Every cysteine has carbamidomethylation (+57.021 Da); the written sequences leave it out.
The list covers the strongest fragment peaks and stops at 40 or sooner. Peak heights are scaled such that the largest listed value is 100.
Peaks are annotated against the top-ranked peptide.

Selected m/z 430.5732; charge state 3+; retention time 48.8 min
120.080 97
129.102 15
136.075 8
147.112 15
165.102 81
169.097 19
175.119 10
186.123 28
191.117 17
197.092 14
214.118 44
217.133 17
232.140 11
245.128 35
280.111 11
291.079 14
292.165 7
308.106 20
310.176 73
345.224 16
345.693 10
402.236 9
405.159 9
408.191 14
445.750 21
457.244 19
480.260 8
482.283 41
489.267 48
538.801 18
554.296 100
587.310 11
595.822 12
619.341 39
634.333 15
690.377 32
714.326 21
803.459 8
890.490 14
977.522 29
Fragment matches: 175.119 y1 +R | 232.140 y2 +G | 345.224 y3 +L | 482.283 y4 +H | 619.341 y5 +H | 310.176 y5^2+ | 690.377 y6 +A | 345.693 y6^2+ | 803.459 y7 +L | 402.236 y7^2+ | 890.490 y8 +S | 445.750 y8^2+ | 977.522 y9 +S | 489.267 y9^2+ | 538.801 y10^2+ +V | 595.822 y11^2+ +N | 214.118 b2 +VN | 480.260 y9-18^2+ | 587.310 y11-17^2+ | 197.092 b2-17 | 186.123 a2
Candidate: VNVSSLAHHLGR
Assignment confidence: 0.99
Could also be: none
Modifications: none
Calculated mass: 1288.7000 Da
Intensity explained: 48%
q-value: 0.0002
Source protein: Retinol dehydrogenase 11 (RDH11, Q8TC12)
Protein's organism: Homo sapiens
Precursor neutral mass: 1288.698 Da
Order taken from the database: none

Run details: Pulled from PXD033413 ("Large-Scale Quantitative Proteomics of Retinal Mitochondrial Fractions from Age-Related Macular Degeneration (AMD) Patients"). The sample was sourced from Homo sapiens. Proteins were subjected to digestion with trypsin. The data come from Orbitrap Fusion Lumos.